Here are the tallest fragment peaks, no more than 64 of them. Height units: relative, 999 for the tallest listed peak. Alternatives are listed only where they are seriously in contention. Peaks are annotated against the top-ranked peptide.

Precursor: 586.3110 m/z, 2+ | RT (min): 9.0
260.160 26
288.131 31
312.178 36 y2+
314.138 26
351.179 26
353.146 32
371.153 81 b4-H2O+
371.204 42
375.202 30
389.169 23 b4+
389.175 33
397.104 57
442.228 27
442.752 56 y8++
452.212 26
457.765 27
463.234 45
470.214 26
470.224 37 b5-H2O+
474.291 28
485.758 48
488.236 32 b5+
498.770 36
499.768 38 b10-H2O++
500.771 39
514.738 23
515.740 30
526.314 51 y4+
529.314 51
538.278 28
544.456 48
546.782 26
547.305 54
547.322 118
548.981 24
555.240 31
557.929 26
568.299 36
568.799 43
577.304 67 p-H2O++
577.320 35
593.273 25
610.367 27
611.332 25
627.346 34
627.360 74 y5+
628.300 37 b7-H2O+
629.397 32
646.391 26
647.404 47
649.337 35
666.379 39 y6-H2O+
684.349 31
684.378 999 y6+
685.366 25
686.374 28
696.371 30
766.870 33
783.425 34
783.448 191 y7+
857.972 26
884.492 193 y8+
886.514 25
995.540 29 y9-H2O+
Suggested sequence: GTETVGTTLRH (firm, 99%)
Modified residues: none; Chemical formula: C48H82N16O18; Explained intensity: 54%; Backbone bonds with an ion: 6 of 10; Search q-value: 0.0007; Protein: Cytochrome P450 2F2 (Cyp2f2, P33267); Protein positions: 299-309

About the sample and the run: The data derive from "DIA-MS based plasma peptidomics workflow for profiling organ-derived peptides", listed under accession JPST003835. Organism of origin: Mus musculus. Conditions of this sample: material: liver; extract: endogenous peptide extract. No protease was added before measurement. Spectra from timsTOF HT.